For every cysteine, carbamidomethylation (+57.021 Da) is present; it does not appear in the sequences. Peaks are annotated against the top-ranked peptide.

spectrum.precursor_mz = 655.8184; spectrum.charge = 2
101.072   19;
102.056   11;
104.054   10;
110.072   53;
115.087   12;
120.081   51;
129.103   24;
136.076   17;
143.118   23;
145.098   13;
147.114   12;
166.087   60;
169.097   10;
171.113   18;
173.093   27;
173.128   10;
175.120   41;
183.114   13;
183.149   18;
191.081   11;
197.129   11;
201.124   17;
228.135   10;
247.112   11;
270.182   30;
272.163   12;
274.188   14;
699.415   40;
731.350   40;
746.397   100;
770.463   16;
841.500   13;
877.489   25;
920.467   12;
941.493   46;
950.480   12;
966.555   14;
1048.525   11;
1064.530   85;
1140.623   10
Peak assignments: 104.054: imm(M) | 120.081: imm(F) | 175.120: y1 | 183.114: b2-64 | 247.112: b2 | 746.397: y8 | 950.480: y10 | 1064.530: y12
Match: VM[Oxidation]GGGFPAAAFGGR, 0.90
Modified residues: oxidation on M2
Chemical formula: C58H87N17O16S
Precursor error: -1.1 ppm
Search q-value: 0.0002
Organism: Streptomyces rimosus
Measured neutral mass: 1309.622 Da
Order not shown by the fragments: V1-M2, G5-F6, P7-G13

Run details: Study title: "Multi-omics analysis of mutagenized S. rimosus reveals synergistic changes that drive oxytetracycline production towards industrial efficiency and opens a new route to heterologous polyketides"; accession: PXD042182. The sample material stems from Streptomyces rimosus subsp. rimosus. The sample: material: cells. enzyme=trypsin. Instrument for these spectra: Q Exactive HF. The peak lists were processed by MaxQuant, which moves fragments of known charge to their 1+ m/z.